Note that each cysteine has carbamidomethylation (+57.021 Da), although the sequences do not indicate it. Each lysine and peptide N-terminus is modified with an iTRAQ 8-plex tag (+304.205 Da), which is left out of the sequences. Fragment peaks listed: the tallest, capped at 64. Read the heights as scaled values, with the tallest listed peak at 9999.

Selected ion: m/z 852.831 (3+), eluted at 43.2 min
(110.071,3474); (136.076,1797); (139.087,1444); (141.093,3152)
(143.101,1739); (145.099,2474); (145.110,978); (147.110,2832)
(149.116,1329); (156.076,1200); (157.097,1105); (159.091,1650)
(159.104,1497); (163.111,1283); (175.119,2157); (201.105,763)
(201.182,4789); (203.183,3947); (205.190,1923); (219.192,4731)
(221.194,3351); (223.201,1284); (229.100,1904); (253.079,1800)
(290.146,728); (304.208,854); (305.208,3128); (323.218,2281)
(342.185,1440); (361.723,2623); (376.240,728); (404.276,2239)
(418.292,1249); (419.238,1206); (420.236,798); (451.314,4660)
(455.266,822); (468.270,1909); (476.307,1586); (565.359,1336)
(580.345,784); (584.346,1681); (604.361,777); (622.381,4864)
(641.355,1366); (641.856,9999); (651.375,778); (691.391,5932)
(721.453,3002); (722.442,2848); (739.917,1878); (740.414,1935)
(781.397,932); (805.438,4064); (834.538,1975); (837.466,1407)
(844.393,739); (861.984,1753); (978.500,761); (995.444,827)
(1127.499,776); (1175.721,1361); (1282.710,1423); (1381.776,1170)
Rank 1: VKDTDDVPMILVGNK
Match confidence: 99%
Next best: nothing close
Modifications: only the fixed ones
Elemental formula: C92[13C]21H194N27[15N]3O33S
Share of listed intensity explained: 40%
Bond coverage: 12 of 14
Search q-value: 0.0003
Annotated peaks:
451.314: y_1
565.359: y_2
622.381: y_3
721.453: y_4
834.538: y_5
1175.721: y_8
404.276: b_1
476.307: b_3++
584.346: b_5++
1282.710: b_6
641.856: b_6++
1381.776: b_7
691.391: b_7++
739.917: b_8++
805.438: b_9++
861.984: b_10++
342.185: internal-PMI
455.266: internal-PMIL
740.414: b_8++ isotope

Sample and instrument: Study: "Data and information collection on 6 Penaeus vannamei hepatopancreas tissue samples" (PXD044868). The sample is from Penaeus vannamei. The sample: material: hepatopancreas; treatment: white spot syndrome virus infection; time: 12 h post infection. Proteolysis: trypsin. MS/MS acquired on Q Exactive HF.